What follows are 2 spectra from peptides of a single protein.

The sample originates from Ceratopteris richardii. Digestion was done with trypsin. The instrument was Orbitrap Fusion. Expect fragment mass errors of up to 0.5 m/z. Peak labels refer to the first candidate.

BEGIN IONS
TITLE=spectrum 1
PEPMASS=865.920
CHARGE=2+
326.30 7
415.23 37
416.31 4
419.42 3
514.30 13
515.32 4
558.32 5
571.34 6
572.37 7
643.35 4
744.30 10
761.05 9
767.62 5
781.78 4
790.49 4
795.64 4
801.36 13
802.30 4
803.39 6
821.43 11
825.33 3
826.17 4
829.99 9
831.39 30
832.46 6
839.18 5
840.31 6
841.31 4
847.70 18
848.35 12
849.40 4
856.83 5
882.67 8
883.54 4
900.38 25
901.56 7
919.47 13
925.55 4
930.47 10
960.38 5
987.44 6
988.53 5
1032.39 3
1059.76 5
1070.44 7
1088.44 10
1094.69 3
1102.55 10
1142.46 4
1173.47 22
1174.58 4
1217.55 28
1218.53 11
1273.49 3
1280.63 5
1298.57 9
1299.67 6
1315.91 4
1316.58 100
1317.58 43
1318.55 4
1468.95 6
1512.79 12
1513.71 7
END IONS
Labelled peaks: y4 at 415.23 | y5 +V at 514.30 | y6 +E at 643.35 | y7 +T at 744.30 | y8 +S at 831.39 | y9 +V at 930.47 | y11 +GD at 1102.55 | y12 +A at 1173.47 | b5 at 558.32 | b8 +AGD at 801.36 | b9 +V at 900.38 | b10 +S at 987.44 | b11 +T at 1088.44 | b12 +E at 1217.55 | b13 +V at 1316.58 | b15 +PV at 1512.79 | b3-H2O at 326.30 | b11-H2O at 1070.44 | b13-H2O at 1298.57 | y4 13C at 416.31 | y5 13C at 515.32 | b8 13C at 802.30 | y8 13C at 832.46 | b9 13C at 901.56 | b10 13C at 988.53 | y12 13C at 1174.58 | b12 13C at 1218.53 | b13-H2O 13C at 1299.67 | b13 13C at 1317.58 | b15 13C at 1513.71
Likeliest peptide: TIEDVAGDVSTEVPVEA, probability 99%

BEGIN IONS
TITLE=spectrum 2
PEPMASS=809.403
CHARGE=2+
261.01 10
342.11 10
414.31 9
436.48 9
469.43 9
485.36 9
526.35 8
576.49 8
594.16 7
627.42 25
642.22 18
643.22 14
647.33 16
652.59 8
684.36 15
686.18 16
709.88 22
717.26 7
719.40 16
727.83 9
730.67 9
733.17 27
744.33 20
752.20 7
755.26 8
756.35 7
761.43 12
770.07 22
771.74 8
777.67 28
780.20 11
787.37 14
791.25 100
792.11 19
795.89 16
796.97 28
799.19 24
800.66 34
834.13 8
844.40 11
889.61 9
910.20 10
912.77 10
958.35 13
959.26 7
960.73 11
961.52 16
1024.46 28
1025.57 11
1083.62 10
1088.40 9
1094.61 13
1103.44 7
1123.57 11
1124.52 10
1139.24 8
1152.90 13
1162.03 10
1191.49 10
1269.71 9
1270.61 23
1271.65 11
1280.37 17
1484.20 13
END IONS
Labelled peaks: y6 at 684.36 | y8 +LI at 910.20 | y9 +N at 1024.46 | y10 +V at 1123.57 | y11 +F at 1270.61 | y12++ +Y at 717.26 | b5 at 594.16 | b5-H2O at 576.49 | b11-H2O at 1191.49 | p-H2O++ at 800.66 | y9 13C at 1025.57 | y10 13C at 1124.52 | y11 13C at 1271.65
Likeliest peptide: SPYFVNLIM[+15.9949]AGFDK, probability 99%

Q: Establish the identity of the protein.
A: Proteasome subunit beta (KP509_27G023100, A0A8T2REJ6).

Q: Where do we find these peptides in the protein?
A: SPYFVNLIMAGFDK (95-108), TIEDVAGDVSTEVPVEA (195-211).

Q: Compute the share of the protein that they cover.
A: 31 out of 211 residues (15%).